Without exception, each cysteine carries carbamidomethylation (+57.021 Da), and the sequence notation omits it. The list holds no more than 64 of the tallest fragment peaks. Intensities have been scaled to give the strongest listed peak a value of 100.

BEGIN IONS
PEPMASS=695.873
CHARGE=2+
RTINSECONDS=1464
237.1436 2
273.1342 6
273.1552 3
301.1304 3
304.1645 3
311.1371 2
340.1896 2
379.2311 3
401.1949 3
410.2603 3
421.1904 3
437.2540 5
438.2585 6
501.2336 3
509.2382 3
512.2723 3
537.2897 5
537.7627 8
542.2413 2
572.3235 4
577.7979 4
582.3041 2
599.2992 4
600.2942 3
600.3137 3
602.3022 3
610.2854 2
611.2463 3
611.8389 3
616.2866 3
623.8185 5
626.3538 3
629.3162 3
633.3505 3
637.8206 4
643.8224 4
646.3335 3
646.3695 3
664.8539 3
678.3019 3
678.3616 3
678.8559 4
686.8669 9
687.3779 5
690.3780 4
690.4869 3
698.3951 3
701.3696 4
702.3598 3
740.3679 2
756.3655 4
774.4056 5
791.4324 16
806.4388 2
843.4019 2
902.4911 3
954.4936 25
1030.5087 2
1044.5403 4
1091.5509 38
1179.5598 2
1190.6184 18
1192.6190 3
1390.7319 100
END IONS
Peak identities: 437.2540 (b4), 537.2897 (b10++), 537.7627 (y10-NH3++), 572.3235 (a5), 582.3041 (b5-H2O), 600.3137 (b5), 633.3505 (y6), 637.8206 (y12-NH3++), 646.3335 (y12++), 686.8669 (prec-H2O++), 690.3780 (y7), 701.3696 (b6), 740.3679 (b7-H2O), 774.4056 (y8-NH3), 791.4324 (y8), 954.4936 (y9), 1091.5509 (y10), 1190.6184 (y11), 1390.7319 (prec)
Best candidate: VTVHYTGTLTNGK (prob. 0.99)
Modifications: none | Monoisotopic mass: 1389.7252 Da | Explained intensity: 65% | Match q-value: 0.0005

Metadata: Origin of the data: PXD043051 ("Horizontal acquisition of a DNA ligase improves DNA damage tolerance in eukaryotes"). Organism(s): Adineta vaga. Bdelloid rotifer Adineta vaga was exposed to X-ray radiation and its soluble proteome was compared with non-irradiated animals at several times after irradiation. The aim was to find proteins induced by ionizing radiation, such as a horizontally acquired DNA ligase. Sample conditions: material: whole animal soluble protein extract. Proteolytic enzyme: trypsin. The instrument used was timsTOF Pro.